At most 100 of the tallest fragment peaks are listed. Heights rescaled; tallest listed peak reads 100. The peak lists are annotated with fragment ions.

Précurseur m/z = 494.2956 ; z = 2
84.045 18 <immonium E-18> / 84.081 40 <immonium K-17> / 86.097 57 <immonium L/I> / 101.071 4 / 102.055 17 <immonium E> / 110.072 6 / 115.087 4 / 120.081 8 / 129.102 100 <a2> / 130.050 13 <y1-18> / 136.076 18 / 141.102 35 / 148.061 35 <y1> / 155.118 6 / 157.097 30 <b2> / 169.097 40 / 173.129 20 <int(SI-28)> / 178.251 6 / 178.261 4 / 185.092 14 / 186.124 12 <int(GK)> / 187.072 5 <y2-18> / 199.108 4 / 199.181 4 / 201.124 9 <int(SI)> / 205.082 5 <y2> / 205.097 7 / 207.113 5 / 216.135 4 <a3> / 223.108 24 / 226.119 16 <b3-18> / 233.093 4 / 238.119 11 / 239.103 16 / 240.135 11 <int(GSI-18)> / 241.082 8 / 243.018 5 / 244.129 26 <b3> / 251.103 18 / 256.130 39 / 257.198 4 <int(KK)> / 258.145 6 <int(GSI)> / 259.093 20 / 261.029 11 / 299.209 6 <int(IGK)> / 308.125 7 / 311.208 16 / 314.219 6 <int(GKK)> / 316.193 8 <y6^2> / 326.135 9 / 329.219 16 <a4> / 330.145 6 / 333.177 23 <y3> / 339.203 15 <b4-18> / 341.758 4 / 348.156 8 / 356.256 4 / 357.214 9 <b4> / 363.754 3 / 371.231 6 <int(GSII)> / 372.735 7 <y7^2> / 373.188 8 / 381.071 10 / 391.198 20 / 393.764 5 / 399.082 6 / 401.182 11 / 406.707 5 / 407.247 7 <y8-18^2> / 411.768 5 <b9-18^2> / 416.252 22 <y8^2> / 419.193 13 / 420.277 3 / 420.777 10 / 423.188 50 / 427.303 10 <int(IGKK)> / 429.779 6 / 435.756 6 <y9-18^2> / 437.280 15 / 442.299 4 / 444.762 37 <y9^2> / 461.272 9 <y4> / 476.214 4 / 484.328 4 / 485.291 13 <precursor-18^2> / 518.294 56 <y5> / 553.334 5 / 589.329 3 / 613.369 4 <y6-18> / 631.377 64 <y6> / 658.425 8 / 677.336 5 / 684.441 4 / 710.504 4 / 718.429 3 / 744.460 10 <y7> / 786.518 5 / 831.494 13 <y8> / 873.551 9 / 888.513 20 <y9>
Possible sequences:
#1 VGSIIGKKGE | 0.99
Formula: C43H78N12O14
Error: +0.6 ppm
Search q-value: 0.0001
Residues the ladder does not order: none

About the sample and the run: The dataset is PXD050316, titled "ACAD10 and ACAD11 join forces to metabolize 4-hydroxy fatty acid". The sample derives from Homo sapiens. Experimental condition: material: cell lysate affinity pull-down; extract: anti-HA pull-down. Enzyme used for proteolysis: Glu-C. Acquired on Orbitrap Fusion Lumos with HCD.